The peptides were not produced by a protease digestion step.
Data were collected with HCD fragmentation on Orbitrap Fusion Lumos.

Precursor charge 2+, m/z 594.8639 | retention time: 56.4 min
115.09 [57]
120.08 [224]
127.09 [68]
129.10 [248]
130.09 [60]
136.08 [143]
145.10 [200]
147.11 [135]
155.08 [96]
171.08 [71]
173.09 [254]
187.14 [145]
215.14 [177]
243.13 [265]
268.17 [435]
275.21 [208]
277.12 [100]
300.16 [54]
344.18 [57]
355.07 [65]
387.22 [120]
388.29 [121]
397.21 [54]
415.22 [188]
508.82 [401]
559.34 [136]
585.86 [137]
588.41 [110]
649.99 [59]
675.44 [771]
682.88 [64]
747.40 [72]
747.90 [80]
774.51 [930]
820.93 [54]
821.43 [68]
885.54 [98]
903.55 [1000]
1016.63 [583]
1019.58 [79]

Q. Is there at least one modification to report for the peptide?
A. Nope.

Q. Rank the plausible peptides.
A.
1. ATLEVSSIIKK - 99%

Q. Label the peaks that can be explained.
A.
m/z 129.10: y1-H2O
m/z 130.09: y1-NH3
m/z 145.10: a2
m/z 147.11: y1
m/z 155.08: b2-H2O
m/z 173.09: b2
m/z 187.14: int(TL-CO)
m/z 215.14: int(TL)
m/z 243.13: int(LE)
m/z 268.17: b3-H2O
m/z 275.21: y2
m/z 344.18: int(TLE)
m/z 387.22: a4
m/z 388.29: y3
m/z 397.21: b4-H2O
m/z 415.22: b4
m/z 508.82: y9 2+
m/z 559.34: y10 2+
m/z 585.86: prec-H2O 2+
m/z 588.41: y5
m/z 675.44: y6
m/z 774.51: y7
m/z 885.54: y8-H2O
m/z 903.55: y8
m/z 1016.63: y9

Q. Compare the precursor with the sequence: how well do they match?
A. theoretical_mz=594.8635; error=+0.6 ppm.

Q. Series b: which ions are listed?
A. b2 and b4.

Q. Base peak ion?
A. What appears at m/z 903.55 is y8, namely the last 8 residues (EVSSIIKK), charge 1+.